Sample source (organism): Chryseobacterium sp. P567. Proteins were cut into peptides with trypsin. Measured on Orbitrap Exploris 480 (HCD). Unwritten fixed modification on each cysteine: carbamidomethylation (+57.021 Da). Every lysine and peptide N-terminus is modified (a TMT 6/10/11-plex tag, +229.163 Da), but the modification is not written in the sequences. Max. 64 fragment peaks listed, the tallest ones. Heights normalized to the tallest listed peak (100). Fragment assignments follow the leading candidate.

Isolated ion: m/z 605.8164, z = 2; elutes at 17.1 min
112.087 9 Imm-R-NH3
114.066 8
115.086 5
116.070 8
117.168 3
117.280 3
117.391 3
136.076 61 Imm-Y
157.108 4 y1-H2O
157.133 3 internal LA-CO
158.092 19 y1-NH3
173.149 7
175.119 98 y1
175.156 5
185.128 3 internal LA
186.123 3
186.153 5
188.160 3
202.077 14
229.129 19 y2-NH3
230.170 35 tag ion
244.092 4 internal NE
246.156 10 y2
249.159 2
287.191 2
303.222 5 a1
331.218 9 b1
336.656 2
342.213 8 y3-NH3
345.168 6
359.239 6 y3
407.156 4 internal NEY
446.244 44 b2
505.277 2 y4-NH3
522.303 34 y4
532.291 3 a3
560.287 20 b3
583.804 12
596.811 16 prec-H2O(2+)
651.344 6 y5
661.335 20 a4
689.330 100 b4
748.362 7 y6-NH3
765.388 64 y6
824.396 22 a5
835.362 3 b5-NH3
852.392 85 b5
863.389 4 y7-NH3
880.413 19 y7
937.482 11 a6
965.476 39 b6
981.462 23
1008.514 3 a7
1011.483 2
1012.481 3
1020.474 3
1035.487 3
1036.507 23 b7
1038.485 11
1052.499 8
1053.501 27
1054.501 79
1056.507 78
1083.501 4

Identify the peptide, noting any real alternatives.
TDNEYLAR 99%

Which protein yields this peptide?
2-isopropylmalate synthase (EU348_10975, A0A411DMU7, Chryseobacterium indologenes), residues 147 to 154.

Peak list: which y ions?
y1, y2, y3, y4, y5, y6 and y7.